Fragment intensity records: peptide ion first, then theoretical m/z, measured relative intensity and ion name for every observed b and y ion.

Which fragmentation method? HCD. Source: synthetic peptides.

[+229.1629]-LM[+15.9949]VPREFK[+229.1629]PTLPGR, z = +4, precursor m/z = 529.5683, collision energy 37
175.12 -- 100 (y1)
329.19 -- 38 (y3)
343.25 -- 50 (b1)
421.76 -- 12 (b5²⁺)
442.28 -- 12 (y4)
486.28 -- 25 (b6²⁺)
490.29 -- 50 (b2)
492.63 -- 12 (b8³⁺)
499.32 -- 25 (y7²⁺)
509.64 -- 25 (y11³⁺)
542.66 -- 12 (y12³⁺)
543.32 -- 25 (y5)
558.67 -- 25 (b10³⁺)
572.86 -- 50 (y8²⁺)
589.36 -- 25 (b3)
596.36 -- 62 (b11³⁺)
637.38 -- 62 (y9²⁺)
640.38 -- 100 (y6)
647.72 -- 38 (b13³⁺)
715.43 -- 25 (y10²⁺)

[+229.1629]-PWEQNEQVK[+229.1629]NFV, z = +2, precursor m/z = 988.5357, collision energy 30
513.30 -- 22 (b2)
642.34 -- 44 (b3)
736.46 -- 51 (y4)
770.40 -- 24 (b4)
799.44 -- 93 (b9²⁺)
835.52 -- 18 (y5)
856.46 -- 99 (b10²⁺)
884.45 -- 14 (b5)
930.00 -- 100 (b11²⁺)
963.58 -- 23 (y6)
1013.49 -- 24 (b6)
1092.63 -- 11 (y7)
1141.55 -- 24 (b7)
1206.67 -- 23 (y8)
1240.62 -- 28 (b8)
1334.73 -- 16 (y9)
1463.77 -- 14 (y10)

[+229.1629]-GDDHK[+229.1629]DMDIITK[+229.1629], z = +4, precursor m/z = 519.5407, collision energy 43
287.19 -- 2 (b1)
327.66 -- 15 (b4²⁺)
337.86 -- 14 (b5³⁺)
376.20 -- 100 (b6³⁺)
376.28 -- 50 (y1)
402.22 -- 25 (b2)
419.88 -- 6 (b7³⁺)
458.22 -- 65 (b8³⁺)
477.32 -- 95 (y2)
506.28 -- 6 (b5²⁺)
517.25 -- 59 (b3)
520.31 -- 12 (y9³⁺)
563.80 -- 20 (b6²⁺)
590.41 -- 27 (y3)
629.32 -- 5 (b7²⁺)
654.30 -- 3 (b4)
686.83 -- 65 (b8²⁺)
703.49 -- 5 (y4)
743.37 -- 2 (b9²⁺)
818.52 -- 2 (y5)

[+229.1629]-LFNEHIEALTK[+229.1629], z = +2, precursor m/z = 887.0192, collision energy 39
343.25 -- 54 (b1)
376.28 -- 100 (y1)
435.74 -- 4 (b5²⁺)
477.32 -- 20 (y2)
490.32 -- 13 (b2)
492.28 -- 3 (b6²⁺)
556.80 -- 4 (b7²⁺)
590.41 -- 9 (y3)
604.37 -- 16 (b3)
661.44 -- 15 (y4)
733.41 -- 32 (b4)
790.49 -- 19 (y5)
870.47 -- 27 (b5)
903.57 -- 17 (y6)
983.55 -- 9 (b6)
1040.63 -- 10 (y7)
1112.59 -- 14 (b7)
1169.67 -- 4 (y8)
1183.63 -- 5 (b8)
1283.72 -- 3 (y9)
1430.78 -- 4 (y10)

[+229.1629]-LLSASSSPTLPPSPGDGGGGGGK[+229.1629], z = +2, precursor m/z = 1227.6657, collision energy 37
343.25 -- 43 (b1)
376.28 -- 14 (y1)
433.30 -- 8 (y2)
456.34 -- 40 (b2)
490.32 -- 8 (y3)
537.77 -- 2 (y11²⁺)
543.37 -- 38 (b3)
547.34 -- 10 (y4)
586.30 -- 3 (y12²⁺)
604.36 -- 10 (y5)
614.41 -- 32 (b4)
634.83 -- 35 (y13²⁺)
661.38 -- 9 (y6)
701.44 -- 29 (b5)
718.40 -- 100 (y7)
788.47 -- 35 (b6)
790.42 -- 1 (y16²⁺)
833.43 -- 11 (y8)
875.50 -- 57 (b7)
890.45 -- 6 (y9)
987.51 -- 73 (y10)
1056.54 -- 8 (y22²⁺)
1073.60 -- 46 (b9)
1074.54 -- 30 (y11)
1171.59 -- 25 (y12)
1186.69 -- 29 (b10)
1268.64 -- 89 (y13)
1283.74 -- 2 (b11)
1381.73 -- 3 (y14)
1579.83 -- 4 (y16)

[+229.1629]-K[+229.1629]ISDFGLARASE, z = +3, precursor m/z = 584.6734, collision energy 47
148.06 -- 18 (y1)
235.09 -- 13 (y2)
294.22 -- 25 (b1²⁺)
306.13 -- 2 (y3)
350.76 -- 7 (b2²⁺)
394.28 -- 8 (b3²⁺)
451.79 -- 100 (b4²⁺)
462.23 -- 6 (y4)
525.32 -- 21 (b5²⁺)
533.27 -- 6 (y5)
553.83 -- 64 (b6²⁺)
587.43 -- 5 (b1)
610.38 -- 12 (b7²⁺)
645.89 -- 5 (b8²⁺)
700.51 -- 1 (b2)
703.37 -- 11 (y7)
850.44 -- 34 (y8)
902.57 -- 5 (b4)
965.47 -- 3 (y9)
1049.64 -- 1 (b5)
1052.50 -- 5 (y10)
1106.66 -- 5 (b6)
1165.58 -- 4 (y11)

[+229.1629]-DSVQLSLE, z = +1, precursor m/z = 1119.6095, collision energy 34
261.14 -- 1 (y2)
345.20 -- 27 (b1)
432.23 -- 44 (b2)
531.30 -- 50 (b3)
659.36 -- 100 (b4)
772.44 -- 38 (b5)
859.47 -- 28 (b6)
972.56 -- 6 (b7)

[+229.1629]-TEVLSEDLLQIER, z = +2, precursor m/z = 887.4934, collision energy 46
175.12 -- 72 (y1)
304.16 -- 9 (y2)
331.22 -- 36 (b1)
417.25 -- 7 (y3)
460.26 -- 100 (b2)
545.30 -- 6 (y4)
559.33 -- 59 (b3)
658.39 -- 6 (y5)
672.41 -- 36 (b4)
759.45 -- 14 (b5)
771.47 -- 37 (y6)
886.50 -- 6 (y7)
888.49 -- 7 (b6)
1003.51 -- 72 (b7)
1015.54 -- 2 (y8)
1102.57 -- 4 (y9)
1116.60 -- 8 (b8)
1215.66 -- 3 (y10)
1314.73 -- 3 (y11)

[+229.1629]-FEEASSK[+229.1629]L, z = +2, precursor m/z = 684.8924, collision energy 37
132.10 -- 12 (y1)
377.24 -- 55 (b1)
489.36 -- 36 (y2)
506.28 -- 83 (b2)
576.39 -- 29 (y3)
619.35 -- 65 (b7²⁺)
635.32 -- 100 (b3)
663.42 -- 57 (y4)
706.36 -- 52 (b4)
734.46 -- 53 (y5)
793.39 -- 58 (b5)
863.50 -- 43 (y6)
992.55 -- 51 (y7)

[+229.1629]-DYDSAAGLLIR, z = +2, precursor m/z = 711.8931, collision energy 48
175.12 -- 100 (y1)
288.20 -- 14 (y2)
345.20 -- 65 (b1)
401.29 -- 7 (y3)
508.26 -- 12 (b2)
514.37 -- 3 (y4)
571.39 -- 6 (y5)
623.29 -- 54 (b3)
642.43 -- 5 (y6)
710.32 -- 33 (b4)
713.47 -- 4 (y7)
781.36 -- 35 (b5)
800.50 -- 28 (y8)
852.39 -- 22 (b6)
909.42 -- 46 (b7)
915.53 -- 2 (y9)
1022.50 -- 4 (b8)
1078.59 -- 7 (y10)